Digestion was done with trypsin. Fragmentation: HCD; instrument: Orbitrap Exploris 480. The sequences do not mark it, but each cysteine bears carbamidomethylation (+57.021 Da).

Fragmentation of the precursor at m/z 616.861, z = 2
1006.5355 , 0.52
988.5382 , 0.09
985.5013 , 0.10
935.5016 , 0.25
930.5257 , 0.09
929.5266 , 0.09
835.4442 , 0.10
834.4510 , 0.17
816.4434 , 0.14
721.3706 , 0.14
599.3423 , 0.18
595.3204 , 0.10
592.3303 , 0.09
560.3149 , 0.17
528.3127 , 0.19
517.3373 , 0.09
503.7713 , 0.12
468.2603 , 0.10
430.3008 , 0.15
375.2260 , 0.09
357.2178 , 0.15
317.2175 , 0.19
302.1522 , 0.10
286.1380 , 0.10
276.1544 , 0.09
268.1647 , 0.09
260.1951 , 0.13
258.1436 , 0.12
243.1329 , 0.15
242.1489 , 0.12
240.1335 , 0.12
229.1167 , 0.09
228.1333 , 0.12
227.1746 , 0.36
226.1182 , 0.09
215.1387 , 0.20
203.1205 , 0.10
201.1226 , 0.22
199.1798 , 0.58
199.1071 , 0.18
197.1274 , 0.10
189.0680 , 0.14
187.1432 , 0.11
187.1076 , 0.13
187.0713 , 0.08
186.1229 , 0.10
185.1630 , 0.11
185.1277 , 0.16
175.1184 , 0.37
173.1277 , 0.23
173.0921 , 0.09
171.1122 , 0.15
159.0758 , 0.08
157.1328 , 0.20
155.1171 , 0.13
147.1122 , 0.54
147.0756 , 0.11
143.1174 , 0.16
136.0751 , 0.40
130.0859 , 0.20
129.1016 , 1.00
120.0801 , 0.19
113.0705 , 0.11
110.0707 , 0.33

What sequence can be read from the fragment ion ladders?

Precursor m/z 616.861, charge 2+, neutral mass 1231.707 Da.

We read the y series from the C-terminus, starting from water plus a proton (19.018):
y1 147.1122: +128.0944 = K
y 592.3303: +445.2181 = a gap of unknown composition
y 721.3706: +129.0403 = E
y 834.4510: +113.0804 = L/I
y 935.5016: +101.0506 = T
y 1006.5355: +71.0339 = A
Step from the last y ion to MH+: 226.18 = tentatively L/I + L/I

From these steps alone: (226.18 Da)ATLE(445.2181 Da)K. Read L as L or I.

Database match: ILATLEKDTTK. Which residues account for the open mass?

226.18 Da is IL, whose residues add up to 226.168.
445.2181 Da is KDTT, whose residues add up to 445.217.
Total: 1231.702 Da calculated, 1231.707 Da from the precursor.

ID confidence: almost certain, 99%
Fragment ions:
- y(1)-H2O, 129.1016
- y(1)-NH3, 130.0859
- y(1), 147.1122
- a(2), 199.1798
- b(2), 227.1746
- y(8)^2, 468.2603
- y(9)^2, 503.7713
- y(10)^2, 560.3149
- y(5), 592.3303
- y(6), 721.3706
- y(7)-H2O, 816.4434
- y(7), 834.4510
- y(8), 935.5016
- y(9)-H2O, 988.5382
- y(9), 1006.5355